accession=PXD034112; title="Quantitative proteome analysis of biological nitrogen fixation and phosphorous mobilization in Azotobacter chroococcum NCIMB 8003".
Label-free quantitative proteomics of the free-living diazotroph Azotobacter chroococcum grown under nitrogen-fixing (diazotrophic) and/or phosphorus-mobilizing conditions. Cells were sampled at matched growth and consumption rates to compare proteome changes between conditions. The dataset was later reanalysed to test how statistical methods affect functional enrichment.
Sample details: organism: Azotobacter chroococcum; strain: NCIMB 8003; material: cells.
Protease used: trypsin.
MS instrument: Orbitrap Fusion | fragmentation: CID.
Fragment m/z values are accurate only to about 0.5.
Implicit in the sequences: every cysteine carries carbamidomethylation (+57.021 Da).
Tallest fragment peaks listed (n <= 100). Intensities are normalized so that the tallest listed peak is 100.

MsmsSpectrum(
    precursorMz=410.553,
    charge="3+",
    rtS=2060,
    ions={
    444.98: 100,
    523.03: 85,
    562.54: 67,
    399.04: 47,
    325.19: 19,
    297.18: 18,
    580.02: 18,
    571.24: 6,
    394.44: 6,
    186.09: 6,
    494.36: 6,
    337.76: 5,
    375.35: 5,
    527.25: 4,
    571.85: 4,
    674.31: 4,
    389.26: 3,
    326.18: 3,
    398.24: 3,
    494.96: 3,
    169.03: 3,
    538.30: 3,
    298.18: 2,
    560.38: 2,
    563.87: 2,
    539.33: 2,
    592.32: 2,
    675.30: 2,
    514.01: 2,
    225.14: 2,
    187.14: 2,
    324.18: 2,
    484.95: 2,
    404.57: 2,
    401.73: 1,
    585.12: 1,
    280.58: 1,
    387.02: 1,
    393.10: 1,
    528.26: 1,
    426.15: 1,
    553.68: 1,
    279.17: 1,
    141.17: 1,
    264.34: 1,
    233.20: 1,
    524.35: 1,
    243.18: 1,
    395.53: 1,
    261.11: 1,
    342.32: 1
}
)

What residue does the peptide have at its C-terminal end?
Lysine, K.

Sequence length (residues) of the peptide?
Residues: 12.

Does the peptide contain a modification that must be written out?
No reportable modification.

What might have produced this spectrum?
ANGVTLFEGHGK
Assignment confidence: secure
Next best: none in contention

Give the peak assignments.
169.03 -> b2-NH3; 297.18 -> y8(3+); 325.19 -> b4-NH3; 337.76 -> y6(2+); 394.44 -> y7(2+); 398.24 -> y4; 444.98 -> y8(2+); 494.36 -> y9(2+); 523.03 -> y10(2+); 527.25 -> y5; 528.26 -> y5+i; 538.30 -> b6-H2O; 580.02 -> y11(2+); 674.31 -> y6; 675.30 -> y6+i

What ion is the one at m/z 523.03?
Identity of m/z 523.03: y10(2+) - the last 10 residues (GVTLFEGHGK), charge 2+.